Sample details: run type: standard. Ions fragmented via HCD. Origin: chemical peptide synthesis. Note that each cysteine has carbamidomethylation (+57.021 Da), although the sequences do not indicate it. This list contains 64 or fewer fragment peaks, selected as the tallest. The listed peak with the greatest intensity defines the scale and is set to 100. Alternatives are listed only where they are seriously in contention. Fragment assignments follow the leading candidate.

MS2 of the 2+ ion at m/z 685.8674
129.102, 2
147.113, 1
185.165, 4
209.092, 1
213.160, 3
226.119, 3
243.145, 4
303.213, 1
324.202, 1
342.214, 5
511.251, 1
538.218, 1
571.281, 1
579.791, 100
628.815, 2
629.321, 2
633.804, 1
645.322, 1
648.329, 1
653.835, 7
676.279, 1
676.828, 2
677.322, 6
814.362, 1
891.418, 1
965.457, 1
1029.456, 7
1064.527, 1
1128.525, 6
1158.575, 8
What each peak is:
mz,ion
303.213,y2 +KR
648.329,y5 +SEE
891.418,y7 +QD
1158.575,y10 +PGL
579.791,y10 2+
629.321,y11 2+ +V
213.160,b2 +LV
571.281,y10-NH3 2+
185.165,a2
511.251,internal PGLQD
Potential peptides: {"LVPGLQDSEEKR": "probable, 90%"}
Modifications: none
Mass error: +0.1 ppm
Residues whose order the peaks leave open: P3-L5, Q6-D7, S8-E10, K11-R12